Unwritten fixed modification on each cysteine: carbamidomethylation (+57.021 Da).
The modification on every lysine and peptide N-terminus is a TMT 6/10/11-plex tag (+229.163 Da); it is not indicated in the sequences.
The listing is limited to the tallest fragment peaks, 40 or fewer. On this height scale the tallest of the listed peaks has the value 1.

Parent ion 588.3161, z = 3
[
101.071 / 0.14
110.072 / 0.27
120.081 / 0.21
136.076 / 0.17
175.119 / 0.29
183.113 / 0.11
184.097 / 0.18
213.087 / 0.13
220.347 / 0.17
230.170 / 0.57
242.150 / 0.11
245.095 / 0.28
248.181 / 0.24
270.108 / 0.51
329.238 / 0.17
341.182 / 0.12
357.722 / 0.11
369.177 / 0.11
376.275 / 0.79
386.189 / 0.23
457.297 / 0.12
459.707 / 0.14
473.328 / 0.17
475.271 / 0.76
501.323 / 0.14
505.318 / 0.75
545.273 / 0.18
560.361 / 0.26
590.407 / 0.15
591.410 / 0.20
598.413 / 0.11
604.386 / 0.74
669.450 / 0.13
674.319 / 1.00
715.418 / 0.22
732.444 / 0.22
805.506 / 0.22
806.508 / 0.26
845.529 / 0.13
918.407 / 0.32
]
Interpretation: EGEEPM[Oxidation]LQVEK
Probability correct: 99%
Molecular formula: C70[13C]8H129N15[15N]2O26S; Theoretical neutral mass: 1761.9224 Da; Mass error: +2.3 ppm; Bond coverage: 7 of 10; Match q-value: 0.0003; Observed mass: 1761.926 Da; Stretches of unproven order: E1-E3, P5-M6
Ions assigned: {"674.319": "b4+", "376.275": "y1+", "505.318": "y2+", "604.386": "y3+", "230.170": "whole tag", "918.407": "b6+", "245.095": "int PM[Oxidation]", "732.444": "y4+", "715.418": "y4-NH3+", "545.273": "b3+", "101.071": "Q immonium", "845.529": "y5+", "242.150": "int LQ", "357.722": "y4-H2O++"}

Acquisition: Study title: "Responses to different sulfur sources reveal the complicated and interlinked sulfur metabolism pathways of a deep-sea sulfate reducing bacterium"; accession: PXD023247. Species of origin: Oceanidesulfovibrio marinus. Experimental condition: run type: fraction series; strain: CS1; material: cells. Cleavage enzyme: trypsin. Peptides were fragmented with HCD and the spectra were recorded on Q Exactive Plus.